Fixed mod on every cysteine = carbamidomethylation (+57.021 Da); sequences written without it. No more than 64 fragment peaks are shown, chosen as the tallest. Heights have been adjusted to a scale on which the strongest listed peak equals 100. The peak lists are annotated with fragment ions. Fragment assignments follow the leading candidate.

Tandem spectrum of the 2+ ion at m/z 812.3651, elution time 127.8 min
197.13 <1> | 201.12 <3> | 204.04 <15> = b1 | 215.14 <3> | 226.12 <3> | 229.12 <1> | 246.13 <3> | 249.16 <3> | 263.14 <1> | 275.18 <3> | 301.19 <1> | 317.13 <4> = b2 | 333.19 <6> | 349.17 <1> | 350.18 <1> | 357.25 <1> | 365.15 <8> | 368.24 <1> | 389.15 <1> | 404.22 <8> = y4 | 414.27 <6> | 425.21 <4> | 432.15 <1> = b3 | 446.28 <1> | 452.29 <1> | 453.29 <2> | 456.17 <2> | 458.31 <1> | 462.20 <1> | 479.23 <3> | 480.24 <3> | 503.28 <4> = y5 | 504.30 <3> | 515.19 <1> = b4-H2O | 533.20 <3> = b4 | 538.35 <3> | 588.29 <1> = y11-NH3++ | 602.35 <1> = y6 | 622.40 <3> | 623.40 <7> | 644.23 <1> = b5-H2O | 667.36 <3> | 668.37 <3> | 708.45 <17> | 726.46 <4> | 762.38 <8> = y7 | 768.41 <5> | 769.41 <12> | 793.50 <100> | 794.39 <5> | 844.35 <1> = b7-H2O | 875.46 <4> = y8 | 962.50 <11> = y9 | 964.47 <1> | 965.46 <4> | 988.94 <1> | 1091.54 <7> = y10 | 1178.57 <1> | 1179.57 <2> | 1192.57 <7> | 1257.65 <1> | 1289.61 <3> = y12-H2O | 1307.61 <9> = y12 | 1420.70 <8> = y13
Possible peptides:
* [+43.0058]-CIDTESLCVVAGEK, probability 0.90
Modifications: carbamylation on the N-terminus
Elemental formula: C65H110N18O26S2
Calculated monoisotopic mass: 1622.7280 Da
Precursor mass error: -7.6 ppm
Intensity explained: 27%
Protein: Exosome complex component RRP45 (EXOSC9, Q06265)

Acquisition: organism=Homo sapiens. Recorded for this sample: run type: fraction series; material: cell lysate tryptic digest; method: 2D SCX-RP UHPLC-MS/MS, long gradients; fraction: SCX flow-through. The digestion used trypsin. Fragmentation was carried out by HCD.